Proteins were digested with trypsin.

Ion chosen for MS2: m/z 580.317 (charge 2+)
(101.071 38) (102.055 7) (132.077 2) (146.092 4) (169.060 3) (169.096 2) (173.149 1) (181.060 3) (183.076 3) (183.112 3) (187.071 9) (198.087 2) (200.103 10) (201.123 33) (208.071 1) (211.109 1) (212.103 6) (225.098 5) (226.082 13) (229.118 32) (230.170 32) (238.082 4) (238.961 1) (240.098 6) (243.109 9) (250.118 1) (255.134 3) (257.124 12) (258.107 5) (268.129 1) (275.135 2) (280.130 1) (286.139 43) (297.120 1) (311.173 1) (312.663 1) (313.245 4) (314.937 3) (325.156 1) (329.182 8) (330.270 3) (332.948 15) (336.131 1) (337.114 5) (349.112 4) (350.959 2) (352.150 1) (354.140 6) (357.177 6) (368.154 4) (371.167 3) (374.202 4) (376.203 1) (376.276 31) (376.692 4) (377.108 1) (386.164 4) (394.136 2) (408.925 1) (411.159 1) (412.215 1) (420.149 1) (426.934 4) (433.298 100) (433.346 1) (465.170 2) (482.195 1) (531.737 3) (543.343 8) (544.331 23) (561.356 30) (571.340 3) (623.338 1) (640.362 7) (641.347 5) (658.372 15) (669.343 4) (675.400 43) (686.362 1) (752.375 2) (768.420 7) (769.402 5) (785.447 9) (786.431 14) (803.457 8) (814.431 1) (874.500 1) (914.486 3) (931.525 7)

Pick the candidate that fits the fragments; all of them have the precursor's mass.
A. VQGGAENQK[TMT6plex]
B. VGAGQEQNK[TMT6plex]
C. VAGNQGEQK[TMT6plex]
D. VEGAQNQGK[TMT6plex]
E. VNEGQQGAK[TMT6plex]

The answer is D.

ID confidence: secure, 99%
Interpreted peaks: 101.071 is imm(Q), 102.055 is imm(E), 169.060 is int EG-18, 187.071 is int EG, 200.103 is int AQ, 201.123 is a2, 211.109 is b2-18, 229.118 is b2, 230.170 is tag ion, 240.098 is int EGA-18, 243.109 is int QN, 257.124 is int GAQ, 258.107 is int EGA, 268.129 is b3-18, 286.139 is b3, 329.182 is a4, 357.177 is b4, 371.167 is int QNQ, 376.276 is y1, 433.298 is y2, 543.343 is y3-18, 544.331 is y3-17, 561.356 is y3, 658.372 is y4-17, 675.400 is y4, 786.431 is y5-17, 803.457 is y5, 874.500 is y6, 914.486 is y7-17, 931.525 is y7